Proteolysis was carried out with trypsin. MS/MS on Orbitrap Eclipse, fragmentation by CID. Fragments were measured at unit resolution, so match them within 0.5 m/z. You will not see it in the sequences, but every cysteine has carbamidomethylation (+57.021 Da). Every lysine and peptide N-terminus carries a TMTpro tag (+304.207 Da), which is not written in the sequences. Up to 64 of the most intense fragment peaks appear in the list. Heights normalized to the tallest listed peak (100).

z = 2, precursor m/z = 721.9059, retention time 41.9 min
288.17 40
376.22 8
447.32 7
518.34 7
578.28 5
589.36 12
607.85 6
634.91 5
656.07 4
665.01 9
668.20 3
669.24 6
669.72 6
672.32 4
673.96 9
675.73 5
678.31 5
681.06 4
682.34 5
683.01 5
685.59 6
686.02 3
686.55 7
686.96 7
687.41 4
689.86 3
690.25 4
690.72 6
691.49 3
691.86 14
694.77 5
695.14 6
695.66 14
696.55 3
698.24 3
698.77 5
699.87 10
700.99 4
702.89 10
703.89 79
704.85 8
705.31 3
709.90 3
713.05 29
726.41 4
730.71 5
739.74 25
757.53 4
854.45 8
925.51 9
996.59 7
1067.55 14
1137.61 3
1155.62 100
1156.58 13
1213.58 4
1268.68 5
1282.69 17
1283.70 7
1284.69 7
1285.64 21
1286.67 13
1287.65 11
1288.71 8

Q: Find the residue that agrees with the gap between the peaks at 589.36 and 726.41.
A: Gap 137.05: histidine (H), residue mass 137.06.

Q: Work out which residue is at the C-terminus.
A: Arginine, i.e. R.

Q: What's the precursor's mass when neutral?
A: M = (m/z − 1.00728) × 2 = 1441.797 Da.

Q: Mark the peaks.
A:
- y(2), 288.17
- y(8), 854.45
- y(9), 925.51
- y(10), 996.59
- y(11), 1067.55
- b(1), 376.22
- b(2), 447.32
- b(3), 518.34
- b(4), 589.36
- b(5), 726.41
- b(10), 1155.62
- b(11), 1268.68
- b(10)-H2O, 1137.61
- prec-H2O++, 713.05
- b(10) 13C, 1156.58

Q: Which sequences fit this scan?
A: {"AAAAHGGTVDLR": 0.99}

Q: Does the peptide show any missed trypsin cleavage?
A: Count: 0.